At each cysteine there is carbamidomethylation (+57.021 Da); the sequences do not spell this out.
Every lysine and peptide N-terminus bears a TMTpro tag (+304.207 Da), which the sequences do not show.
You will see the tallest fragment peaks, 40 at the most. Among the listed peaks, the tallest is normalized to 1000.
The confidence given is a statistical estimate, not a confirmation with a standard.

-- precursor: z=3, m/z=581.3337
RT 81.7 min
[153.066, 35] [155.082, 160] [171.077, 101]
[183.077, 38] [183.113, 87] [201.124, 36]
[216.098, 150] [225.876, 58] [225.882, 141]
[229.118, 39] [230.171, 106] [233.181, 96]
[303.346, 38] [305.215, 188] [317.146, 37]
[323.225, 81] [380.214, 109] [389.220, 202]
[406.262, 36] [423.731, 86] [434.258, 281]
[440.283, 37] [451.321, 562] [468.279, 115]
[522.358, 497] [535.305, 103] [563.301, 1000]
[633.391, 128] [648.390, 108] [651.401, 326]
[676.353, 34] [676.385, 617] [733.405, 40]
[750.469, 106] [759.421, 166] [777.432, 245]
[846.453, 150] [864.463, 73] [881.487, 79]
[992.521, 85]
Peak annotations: 201.124 int. VE-CO; 216.098 int. SQ; 229.118 int. VE; 305.215 intact tag; 317.146 int. TSQ; 406.262 a1; 434.258 b1; 451.321 y1; 522.358 y2; 535.305 a2; 563.301 b2; 633.391 y3-H2O; 648.390 a3; 651.401 y3; 676.385 b3; 750.469 y4; 759.421 b4-H2O; 777.432 b4; 846.453 b5-H2O; 864.463 b5; 992.521 b6
Candidates, best first:
* EEITSQVEAK	very strong, 99%
Molecular formula: C63[13C]14H130N14[15N]4O26; Mass error: +2.2 ppm; Explained intensity: 75%; Protein: Cell growth regulator with EF hand domain protein 1 (Cgref1, P97586); Organism: Rattus norvegicus; Measured neutral mass: 1740.979 Da; Residues the ladder does not order: none

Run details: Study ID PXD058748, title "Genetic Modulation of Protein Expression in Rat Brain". Sampled organism(s): Rattus norvegicus. Experimental condition: material: whole brain. Digestion was done with trypsin. Setup: Orbitrap Fusion, HCD.